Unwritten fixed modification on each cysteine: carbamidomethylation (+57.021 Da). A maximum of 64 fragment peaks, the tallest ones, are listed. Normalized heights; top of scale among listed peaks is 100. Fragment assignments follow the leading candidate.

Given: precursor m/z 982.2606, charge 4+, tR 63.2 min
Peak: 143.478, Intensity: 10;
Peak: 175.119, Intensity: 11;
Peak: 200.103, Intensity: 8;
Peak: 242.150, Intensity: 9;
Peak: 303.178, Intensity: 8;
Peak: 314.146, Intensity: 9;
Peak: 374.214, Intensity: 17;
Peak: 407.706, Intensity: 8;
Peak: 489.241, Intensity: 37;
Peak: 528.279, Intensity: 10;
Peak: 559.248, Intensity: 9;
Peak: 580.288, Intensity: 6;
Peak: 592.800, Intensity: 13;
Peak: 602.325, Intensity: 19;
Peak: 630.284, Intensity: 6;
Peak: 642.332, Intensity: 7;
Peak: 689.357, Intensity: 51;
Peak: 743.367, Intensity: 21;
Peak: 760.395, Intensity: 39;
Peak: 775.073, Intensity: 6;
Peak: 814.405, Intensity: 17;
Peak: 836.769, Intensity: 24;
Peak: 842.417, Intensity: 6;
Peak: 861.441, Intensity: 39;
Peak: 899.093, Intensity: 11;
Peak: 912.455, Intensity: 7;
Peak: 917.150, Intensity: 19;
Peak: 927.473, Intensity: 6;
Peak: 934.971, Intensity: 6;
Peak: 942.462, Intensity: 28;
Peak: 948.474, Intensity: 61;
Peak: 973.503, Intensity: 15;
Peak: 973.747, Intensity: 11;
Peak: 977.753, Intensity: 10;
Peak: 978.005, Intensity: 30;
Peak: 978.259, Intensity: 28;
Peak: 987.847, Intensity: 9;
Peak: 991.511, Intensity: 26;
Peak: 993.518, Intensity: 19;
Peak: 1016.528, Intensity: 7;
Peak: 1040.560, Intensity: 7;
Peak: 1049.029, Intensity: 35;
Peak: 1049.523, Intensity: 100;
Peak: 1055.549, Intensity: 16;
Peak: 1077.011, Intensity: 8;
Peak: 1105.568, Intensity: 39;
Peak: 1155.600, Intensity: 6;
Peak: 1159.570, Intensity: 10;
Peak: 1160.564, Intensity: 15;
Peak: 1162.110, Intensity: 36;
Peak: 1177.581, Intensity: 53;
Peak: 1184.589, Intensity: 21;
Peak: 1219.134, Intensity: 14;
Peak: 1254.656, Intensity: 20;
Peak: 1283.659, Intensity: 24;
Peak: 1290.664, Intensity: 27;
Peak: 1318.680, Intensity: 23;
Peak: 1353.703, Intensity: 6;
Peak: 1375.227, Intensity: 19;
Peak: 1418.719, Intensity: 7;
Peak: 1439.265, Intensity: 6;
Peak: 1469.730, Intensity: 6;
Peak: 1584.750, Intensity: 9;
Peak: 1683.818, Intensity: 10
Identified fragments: y1 +R 175.12; y2 +Q 303.18; y3 +A 374.21; y4 +D 489.24; y5 +I 602.33; y6 +S 689.36; y7 +A 760.40; y8 +T 861.44; y9 +S 948.47; y10 +T 1049.52; y11 +Q 1177.58; y12 +L 1290.66; y13 +Q 1418.72; b5 559.25; b6 +A 630.28; b7 +L 743.37; b8 +A 814.41; b8++ 407.71; b9 +Q 942.46; b10 +L 1055.55; b10++ 528.28; b11 +E 1184.59; b11++ 592.80; b12 +V 1283.66; b12++ 642.33; b14 +GE 1469.73; b15 +D 1584.75; b16 +V 1683.82; b16++ 842.42; b18++ +KG 934.97; b19++ +I 991.51; b20++ +D 1049.03; b21++ +I 1105.57; b22++ +I 1162.11; b22+++ 775.07; b23++ +N 1219.13; b24++ +A 1254.66; b24+++ 836.77; b25++ +Q 1318.68; b26++ +L 1375.23; b26+++ 917.15; b28+++ +QT 993.52; y11-H2O 1159.57; y11-NH3 1160.56; y11-H2O++ 580.29; precursor-H2O++++ 977.75; precursor-NH3++++ 978.01; internal AQ 200.10; internal QL 242.15; internal NAQ 314.15; precursor-NH3++++ M+1 978.26
Sequence: RSEADALAQLEVGEDVKGIDIINAQLQTSTASIDAQR (0.99)
Modified residues: none
Molecular formula: C164H277N49O62
Theoretical neutral mass: 3925.0029 Da
Precursor mass error: +2.7 ppm
Bond coverage: 30 of 36
From protein: Chromosome condensation protein dpy-27 (dpy-27, P48996)
Taxon: Caenorhabditis elegans
Observed mass: 3925.013 Da
Residues the ladder does not order: R1-D5, G13-E14, K17-G18

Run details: The sample originates from Caenorhabditis elegans. The peptides come from proteins digested with trypsin. Acquired on Orbitrap Ascend.